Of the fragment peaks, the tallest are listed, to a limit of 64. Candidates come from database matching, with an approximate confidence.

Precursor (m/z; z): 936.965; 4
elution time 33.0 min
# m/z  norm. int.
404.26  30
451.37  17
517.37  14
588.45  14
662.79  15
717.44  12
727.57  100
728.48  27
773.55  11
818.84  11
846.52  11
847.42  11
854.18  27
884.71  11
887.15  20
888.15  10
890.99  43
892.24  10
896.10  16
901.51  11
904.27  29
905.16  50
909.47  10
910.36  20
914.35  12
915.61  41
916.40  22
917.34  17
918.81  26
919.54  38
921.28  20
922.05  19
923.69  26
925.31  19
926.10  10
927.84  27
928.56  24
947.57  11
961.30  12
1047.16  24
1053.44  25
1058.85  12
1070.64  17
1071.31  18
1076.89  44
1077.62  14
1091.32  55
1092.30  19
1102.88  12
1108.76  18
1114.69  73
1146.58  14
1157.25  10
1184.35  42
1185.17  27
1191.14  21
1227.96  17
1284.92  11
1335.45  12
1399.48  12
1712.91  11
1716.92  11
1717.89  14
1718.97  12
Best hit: [+304.2071]-EIEESK[+304.2071]EPGVEDTEWSNTQTEEAIQTR with an M+1 precursor
Estimated confidence: 0.50
Next best: [+304.2071]-EIEESK[+304.2071]EPGVEDTEWSNTQ[+0.9840]TEEAIQTR (0.20); [+304.2071]-EIEESK[+304.2071]EPGVEDTEWSN[+0.9840]TQTEEAIQTR (0.15)
From protein: Serine/threonine-protein kinase VRK1 (VRK1, Q99986)
Protein's organism: Homo sapiens
Observed mass: 3743.831 Da (M+1 peak)
Fragment matches under the best match:
404.26,y3
517.37,y4
588.45,y5
662.79,b6++
717.44,y6
727.57,b7++
773.55,y13-H2O++
846.52,y7
854.18,b10++
918.81,b11++
947.57,y8
1091.32,b14++
1184.35,b15++
1227.96,b16++
1284.92,b17++
1335.45,b18++
1399.48,b19++

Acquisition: Organism of origin: Homo sapiens. Trypsin digestion with RapiGest, TMTpro 16plex labelling, C18 SPE, Accucore150 column 180 min gradient, Orbitrap Fusion Lumos, MS3 TMT with real-time search. Experimental condition: strain: HEK293T; material: cultured cells; extract: AHA-labelled newly synthesized proteins, streptavidin enrichment. Digest: trypsin. Spectra were recorded on Orbitrap Fusion Lumos using CID fragmentation. Fragment tolerance: 0.5 m/z.